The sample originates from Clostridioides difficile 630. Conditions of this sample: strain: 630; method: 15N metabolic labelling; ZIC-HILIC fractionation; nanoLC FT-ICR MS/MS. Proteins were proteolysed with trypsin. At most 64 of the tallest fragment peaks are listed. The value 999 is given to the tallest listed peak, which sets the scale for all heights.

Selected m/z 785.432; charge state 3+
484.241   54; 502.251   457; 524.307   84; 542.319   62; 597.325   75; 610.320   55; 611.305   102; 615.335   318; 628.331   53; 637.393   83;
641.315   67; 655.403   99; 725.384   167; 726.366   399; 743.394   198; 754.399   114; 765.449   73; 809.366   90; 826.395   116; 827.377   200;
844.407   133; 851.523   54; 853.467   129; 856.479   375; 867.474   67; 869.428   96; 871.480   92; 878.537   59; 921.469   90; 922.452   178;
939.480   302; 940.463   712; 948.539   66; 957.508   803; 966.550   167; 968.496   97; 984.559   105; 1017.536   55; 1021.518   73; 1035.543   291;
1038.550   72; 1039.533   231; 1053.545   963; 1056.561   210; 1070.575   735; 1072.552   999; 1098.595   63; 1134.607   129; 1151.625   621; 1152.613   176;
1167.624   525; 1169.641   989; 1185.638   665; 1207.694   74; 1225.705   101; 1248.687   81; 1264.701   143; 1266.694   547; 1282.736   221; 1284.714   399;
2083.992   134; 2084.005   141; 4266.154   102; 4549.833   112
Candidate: IANSEISELIVLDTIQLPEEK, 99%
Mods: none; Formula: C104H176N24O37; Share of listed intensity explained: 69%; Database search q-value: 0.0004
What each peak is:
502.251	y(4)
615.335	y(5)
743.394	y(6)
856.479	y(7)
1072.552	y(9)
1185.638	y(10)
1284.714	y(11)
628.331	b(6)
844.407	b(8)
1070.575	b(10)
1169.641	b(11)
1282.736	b(12)
484.241	y(4)-H2O
597.325	y(5)-H2O
725.384	y(6)-H2O
726.366	y(6)-NH3
1167.624	y(10)-H2O
1266.694	y(11)-H2O
610.320	b(6)-H2O
611.305	b(6)-NH3
826.395	b(8)-H2O
827.377	b(8)-NH3
939.480	b(9)-H2O
940.463	b(9)-NH3
1053.545	b(10)-NH3
1151.625	b(11)-H2O
1152.613	b(11)-NH3